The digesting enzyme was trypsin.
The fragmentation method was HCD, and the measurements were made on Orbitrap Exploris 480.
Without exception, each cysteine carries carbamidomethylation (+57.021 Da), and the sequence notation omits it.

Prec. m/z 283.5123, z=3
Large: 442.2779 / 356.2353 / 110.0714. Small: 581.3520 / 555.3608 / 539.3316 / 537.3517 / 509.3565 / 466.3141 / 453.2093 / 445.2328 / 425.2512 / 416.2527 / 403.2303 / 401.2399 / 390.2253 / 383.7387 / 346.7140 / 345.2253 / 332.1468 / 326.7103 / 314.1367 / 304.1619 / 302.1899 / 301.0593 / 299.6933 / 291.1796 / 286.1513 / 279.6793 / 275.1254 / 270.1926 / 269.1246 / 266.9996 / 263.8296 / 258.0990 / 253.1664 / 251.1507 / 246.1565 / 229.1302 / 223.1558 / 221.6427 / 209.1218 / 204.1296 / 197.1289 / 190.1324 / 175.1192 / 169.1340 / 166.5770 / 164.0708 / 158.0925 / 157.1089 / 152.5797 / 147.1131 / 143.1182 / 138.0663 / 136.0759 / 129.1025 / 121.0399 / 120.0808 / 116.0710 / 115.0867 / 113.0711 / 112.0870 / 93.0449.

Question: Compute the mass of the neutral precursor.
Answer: 847.515 Da, where the mass equals 3 times (m/z − 1.00728).

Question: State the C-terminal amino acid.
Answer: Arginine, written R.

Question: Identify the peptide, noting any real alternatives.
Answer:
  HLRPVAR (confidence 99%)

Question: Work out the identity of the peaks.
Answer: imm(H) at 110.07, y6^2+ at 356.24, y4 at 442.28, y1 at 175.12, y2 at 246.16, y5^2+ at 299.69, y4^2+ at 221.64, b3^2+ at 204.13, a2 at 223.16, b3-17 at 390.23, b2 at 251.15, y3 at 345.23, imm(R-17) at 112.09, y1-17 at 158.09, internal-LR at 270.19, internal-PV-28 at 169.13, y2-17 at 229.13, internal-LRPV at 466.31, y4-17 at 425.25, b5^2+ at 302.19, y1-18 at 157.11, y5-17 at 581.35, y5-17^2+ at 291.18, internal-PV at 197.13

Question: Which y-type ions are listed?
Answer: y1, y2, y3, y4, y5 and y6.

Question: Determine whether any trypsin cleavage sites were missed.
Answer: It has none.

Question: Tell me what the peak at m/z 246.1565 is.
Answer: m/z 246.1565 corresponds to y2, i.e. the last 2 residues (AR), charge 1+.